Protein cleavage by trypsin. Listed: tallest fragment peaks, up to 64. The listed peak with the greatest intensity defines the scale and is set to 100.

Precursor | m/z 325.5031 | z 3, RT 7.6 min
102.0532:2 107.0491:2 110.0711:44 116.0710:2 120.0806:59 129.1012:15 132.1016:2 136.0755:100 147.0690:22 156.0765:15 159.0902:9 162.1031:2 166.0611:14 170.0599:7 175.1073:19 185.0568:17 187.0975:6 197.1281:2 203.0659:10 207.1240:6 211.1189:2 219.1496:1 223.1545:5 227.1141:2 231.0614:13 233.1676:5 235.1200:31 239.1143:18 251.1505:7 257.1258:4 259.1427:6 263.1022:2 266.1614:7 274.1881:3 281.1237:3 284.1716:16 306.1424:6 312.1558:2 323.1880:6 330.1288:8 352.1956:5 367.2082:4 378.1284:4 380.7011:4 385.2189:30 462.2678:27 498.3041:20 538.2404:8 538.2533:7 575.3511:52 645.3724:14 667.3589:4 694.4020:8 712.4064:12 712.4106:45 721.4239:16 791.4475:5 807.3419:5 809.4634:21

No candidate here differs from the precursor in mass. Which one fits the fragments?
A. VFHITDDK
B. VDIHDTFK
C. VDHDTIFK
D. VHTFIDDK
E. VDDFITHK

E

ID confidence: 0.99
Ion assignments: 110.0711 immonium H, 120.0806 immonium F, 129.1012 y1-H2O, 266.1614 y2-H2O, 284.1716 y2, 323.1880 y5++, 330.1288 b3, 352.1956 int. ITH, 367.2082 y3-H2O, 378.1284 int. DDF, 380.7011 y6++, 385.2189 y3, 498.3041 y4, 645.3724 y5